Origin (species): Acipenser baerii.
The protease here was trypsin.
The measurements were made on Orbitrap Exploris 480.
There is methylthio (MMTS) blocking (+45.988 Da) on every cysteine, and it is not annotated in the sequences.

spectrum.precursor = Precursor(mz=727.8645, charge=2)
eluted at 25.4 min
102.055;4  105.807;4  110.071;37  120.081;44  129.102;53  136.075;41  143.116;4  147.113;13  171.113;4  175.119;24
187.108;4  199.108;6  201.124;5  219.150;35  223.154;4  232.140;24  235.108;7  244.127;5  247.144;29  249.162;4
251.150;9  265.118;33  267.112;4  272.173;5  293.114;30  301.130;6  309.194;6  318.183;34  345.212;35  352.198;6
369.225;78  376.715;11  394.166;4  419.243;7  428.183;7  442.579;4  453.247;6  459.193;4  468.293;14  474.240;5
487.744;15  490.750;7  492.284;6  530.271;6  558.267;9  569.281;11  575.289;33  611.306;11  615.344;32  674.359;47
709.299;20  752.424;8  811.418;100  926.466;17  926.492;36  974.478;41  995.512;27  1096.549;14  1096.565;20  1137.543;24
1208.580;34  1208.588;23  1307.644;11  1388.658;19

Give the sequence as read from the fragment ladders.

Neutral mass 1453.714 Da (precursor m/z 727.8645, 2+).

y-ion ladder, read starting at the C-terminus, from H2O plus a proton (19.018):
y1 175.119: +156.101 = R
y2 232.140: +57.021 = G
y4 474.240: +242.100 = a gap that may be N + Q (this step gives no order)
y5 575.289: +101.049 = T
y6 674.359: +99.070 = V
y7 811.418: +137.059 = H
y8 974.478: +163.060 = Y
y9 1137.543: +163.065 = Y
y10 1208.580: +71.037 = A
y11 1307.644: +99.064 = V
Beyond the last y ion, up to the whole peptide (MH+): 147.08 = F

We read the b series from the N-terminus, starting from a proton (1.007):
b2 247.144: +246.137 = a gap that may be F + V (this step gives no order)
b3 318.183: +71.039 = A

Reading, N- to C-terminus: FVAYYHVT{242.100}GR (unresolved stretches are given as masses).

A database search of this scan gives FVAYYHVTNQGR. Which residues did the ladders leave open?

- NQ: calculated 242.102, observed 242.100
Calculated mass 1453.710 Da; observed 1453.714 Da.

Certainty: confident
Identified fragments:
- 811.418: y7
- 674.359: y6
- 120.081: immonium F
- 136.075: immonium Y
- 974.478: y8
- 110.071: immonium H
- 219.150: a2
- 318.183: b3
- 1208.580: y10
- 575.289: y5
- 247.144: b2
- 232.140: y2
- 175.119: y1
- 1137.543: y9
- 487.744: y8++
- 1307.644: y11
- 569.281: y9++
- 558.267: y5-NH3
- 235.108: AY internal
- 301.130: YH internal
- 474.240: y4
- 201.124: VT internal
- 171.113: VA internal
- 143.116: VA-CO internal